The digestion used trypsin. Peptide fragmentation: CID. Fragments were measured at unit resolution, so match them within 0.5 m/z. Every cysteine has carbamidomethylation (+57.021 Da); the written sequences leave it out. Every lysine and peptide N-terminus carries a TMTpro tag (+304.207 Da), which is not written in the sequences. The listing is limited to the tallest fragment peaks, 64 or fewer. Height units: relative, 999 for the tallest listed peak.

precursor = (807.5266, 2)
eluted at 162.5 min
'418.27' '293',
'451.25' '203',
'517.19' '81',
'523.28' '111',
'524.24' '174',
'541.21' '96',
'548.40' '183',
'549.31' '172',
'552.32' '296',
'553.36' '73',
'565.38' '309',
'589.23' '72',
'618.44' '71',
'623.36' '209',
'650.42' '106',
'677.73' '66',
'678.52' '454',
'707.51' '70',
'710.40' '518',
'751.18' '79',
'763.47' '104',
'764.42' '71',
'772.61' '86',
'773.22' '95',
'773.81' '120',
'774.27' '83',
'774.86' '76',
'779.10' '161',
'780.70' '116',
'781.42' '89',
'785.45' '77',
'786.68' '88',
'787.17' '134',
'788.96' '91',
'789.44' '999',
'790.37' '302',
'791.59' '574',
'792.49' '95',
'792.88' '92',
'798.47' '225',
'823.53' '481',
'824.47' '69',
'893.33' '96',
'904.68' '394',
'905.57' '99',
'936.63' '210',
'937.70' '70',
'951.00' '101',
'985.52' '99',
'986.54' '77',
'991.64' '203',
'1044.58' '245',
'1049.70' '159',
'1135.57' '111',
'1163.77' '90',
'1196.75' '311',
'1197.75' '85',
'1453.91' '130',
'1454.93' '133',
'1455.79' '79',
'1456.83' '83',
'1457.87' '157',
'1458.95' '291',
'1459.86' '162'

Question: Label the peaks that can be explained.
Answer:
y1 451.25
y2 552.32
y3 623.36
y4 710.40
y5 823.53
y6 936.63
y7 1049.70
y8 1196.75
b1 418.27
b2 565.38
b3 678.52
b4 791.59
b5 904.68
b6 991.64
b8 1163.77
b7-H2O 1044.58
a3 650.42
prec-H2O^2 798.47
y2 M+1 553.36
b4 M+1 792.49
y5 M+1 824.47
b5 M+1 905.57
y6 M+1 937.70
y8 M+1 1197.75

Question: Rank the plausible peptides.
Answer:
* LFLIISATK: high